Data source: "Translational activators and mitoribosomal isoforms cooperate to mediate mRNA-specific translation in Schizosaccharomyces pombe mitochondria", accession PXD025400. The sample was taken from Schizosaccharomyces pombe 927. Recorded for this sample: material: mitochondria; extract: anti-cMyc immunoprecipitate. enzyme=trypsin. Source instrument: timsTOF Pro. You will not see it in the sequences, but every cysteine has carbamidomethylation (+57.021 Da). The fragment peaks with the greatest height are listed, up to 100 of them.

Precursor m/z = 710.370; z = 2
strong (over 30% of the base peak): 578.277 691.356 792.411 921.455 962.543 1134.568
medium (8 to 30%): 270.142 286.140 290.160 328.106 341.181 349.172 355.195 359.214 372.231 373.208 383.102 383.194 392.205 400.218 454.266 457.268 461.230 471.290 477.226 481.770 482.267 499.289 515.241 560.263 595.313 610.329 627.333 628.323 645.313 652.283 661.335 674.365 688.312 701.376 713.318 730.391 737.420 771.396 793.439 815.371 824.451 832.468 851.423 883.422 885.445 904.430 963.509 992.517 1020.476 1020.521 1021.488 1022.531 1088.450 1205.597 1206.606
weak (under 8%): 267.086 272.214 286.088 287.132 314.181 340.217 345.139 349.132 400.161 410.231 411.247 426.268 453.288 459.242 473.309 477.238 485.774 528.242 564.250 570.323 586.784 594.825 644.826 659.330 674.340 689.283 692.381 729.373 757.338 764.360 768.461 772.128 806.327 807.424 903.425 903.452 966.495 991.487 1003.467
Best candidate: LTANVETLTQDSK, high, 99%
Mods: none
Formula: C59H102N16O24
Theoretical neutral mass: 1418.7253 Da
Share of listed intensity explained: 48%
Backbone bonds with an ion: 9 of 12
Species: Schizosaccharomyces pombe
Interpreted peaks: 921.455 -> y(8), 578.277 -> y(5), 792.411 -> y(7), 691.356 -> y(6), 1134.568 -> y(10), 499.289 -> b(5), 1020.521 -> y(9), 349.172 -> y(3), 482.267 -> b(5)-NH3, 1206.606 -> y(11) isotope, 471.290 -> a(5), 383.194 -> b(4)-NH3, 477.226 -> y(4), 904.430 -> y(8)-NH3, 400.218 -> b(4), 1205.597 -> y(11), 701.376 -> precursor-H2O++, 824.451 -> b(8)-H2O, 628.323 -> b(6), 560.263 -> y(5)-H2O, 610.329 -> b(6)-H2O, 645.313 -> y(12)-NH3++, 461.230 -> y(8)++, 729.373 -> b(7), 903.452 -> y(8)-H2O, 674.340 -> y(6)-NH3, 345.139 -> int TQD, 644.826 -> y(12)-H2O++